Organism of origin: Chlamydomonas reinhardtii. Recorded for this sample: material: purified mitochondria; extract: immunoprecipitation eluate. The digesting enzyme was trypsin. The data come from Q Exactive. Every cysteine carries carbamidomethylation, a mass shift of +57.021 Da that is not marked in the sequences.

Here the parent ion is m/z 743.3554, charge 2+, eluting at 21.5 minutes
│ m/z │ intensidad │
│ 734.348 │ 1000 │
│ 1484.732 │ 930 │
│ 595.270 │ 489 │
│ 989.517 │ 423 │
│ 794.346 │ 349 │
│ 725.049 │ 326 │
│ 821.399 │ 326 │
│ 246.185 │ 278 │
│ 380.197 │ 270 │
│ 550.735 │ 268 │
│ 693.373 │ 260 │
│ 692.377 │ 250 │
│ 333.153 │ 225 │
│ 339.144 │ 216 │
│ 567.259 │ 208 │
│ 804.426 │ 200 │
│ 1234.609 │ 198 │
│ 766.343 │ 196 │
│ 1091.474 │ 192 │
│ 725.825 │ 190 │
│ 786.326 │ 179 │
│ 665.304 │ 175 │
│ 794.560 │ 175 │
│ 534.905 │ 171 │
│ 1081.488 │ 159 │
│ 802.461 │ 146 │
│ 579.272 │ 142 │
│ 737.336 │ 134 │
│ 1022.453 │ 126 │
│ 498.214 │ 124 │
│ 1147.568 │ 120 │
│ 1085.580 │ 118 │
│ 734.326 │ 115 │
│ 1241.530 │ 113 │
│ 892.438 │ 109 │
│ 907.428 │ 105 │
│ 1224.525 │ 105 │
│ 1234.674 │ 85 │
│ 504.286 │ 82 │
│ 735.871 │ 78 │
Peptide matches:
#1 HNSGTPAEIDSMVK (almost certain)
Error: +2.2 ppm; Intensity explained: 41%; Backbone bonds with an ion: 8 of 13; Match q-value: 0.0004; Protein: Glycine cleavage system P protein (CHLRE_12g534800v5, A8IVM9); Location: 84-97; Protein's organism: Chlamydomonas reinhardtii; Precursor neutral mass: 1484.696 Da
Peak labels: 246.185: y2, 333.153: b7^2, 339.144: b3, 579.272: y5, 665.304: b7, 692.377: y6, 734.348: precursor-H2O^2, 794.346: b8, 821.399: y7, 892.438: y8, 907.428: b9, 1022.453: b10, 1091.474: b11-H2O, 1147.568: y11, 1234.609: y12